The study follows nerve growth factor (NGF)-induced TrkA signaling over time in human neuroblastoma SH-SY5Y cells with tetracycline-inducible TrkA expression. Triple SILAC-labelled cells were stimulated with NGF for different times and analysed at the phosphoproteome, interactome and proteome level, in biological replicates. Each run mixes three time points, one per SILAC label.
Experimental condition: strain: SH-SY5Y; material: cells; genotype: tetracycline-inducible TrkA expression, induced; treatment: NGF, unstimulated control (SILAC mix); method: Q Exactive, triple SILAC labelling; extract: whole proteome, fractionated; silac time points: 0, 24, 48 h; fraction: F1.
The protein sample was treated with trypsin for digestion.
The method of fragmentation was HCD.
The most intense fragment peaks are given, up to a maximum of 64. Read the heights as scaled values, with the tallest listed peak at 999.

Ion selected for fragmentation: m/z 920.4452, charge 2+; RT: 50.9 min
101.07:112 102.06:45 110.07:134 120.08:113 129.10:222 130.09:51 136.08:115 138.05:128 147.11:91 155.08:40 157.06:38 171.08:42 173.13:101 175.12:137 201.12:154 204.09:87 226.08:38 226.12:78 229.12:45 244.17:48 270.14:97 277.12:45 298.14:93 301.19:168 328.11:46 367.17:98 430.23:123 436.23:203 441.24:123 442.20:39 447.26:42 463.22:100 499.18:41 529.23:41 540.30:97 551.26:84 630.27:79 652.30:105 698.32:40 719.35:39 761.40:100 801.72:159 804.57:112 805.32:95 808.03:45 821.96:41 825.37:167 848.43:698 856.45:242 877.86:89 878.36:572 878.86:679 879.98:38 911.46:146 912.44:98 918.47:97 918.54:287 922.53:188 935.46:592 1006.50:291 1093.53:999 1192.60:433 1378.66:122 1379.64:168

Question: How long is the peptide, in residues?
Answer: Peptide length = 18 residues.

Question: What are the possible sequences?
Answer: LSSSSGEVSASPVTDNFR
Reliability: strong, 90%
Also possible: n/a

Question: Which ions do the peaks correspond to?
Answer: 1093.53 is y10 | 848.43 is y7 | 935.46 is y8 | 1192.60 is y11 | 1006.50 is y9 | 436.23 is y3 | 201.12 is b2 | 175.12 is y1 | 1378.66 is y13 | 120.08 is immonium F | 652.30 is y5 | 173.13 is a2 | 270.14 is b3-18 | 551.26 is y4 | 630.27 is b7-18 | 102.06 is immonium E | 229.12 is int EV

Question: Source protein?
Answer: Kinesin-like protein KIF26B (KIF26B, Q2KJY2), residues 1490 to 1507.

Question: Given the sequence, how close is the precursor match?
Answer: Compared with the calculated m/z (920.4396), the error amounts to +6.1 ppm.

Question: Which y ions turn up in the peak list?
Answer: y1, y3, y4, y5, y7, y8, y9, y10, y11 and y13.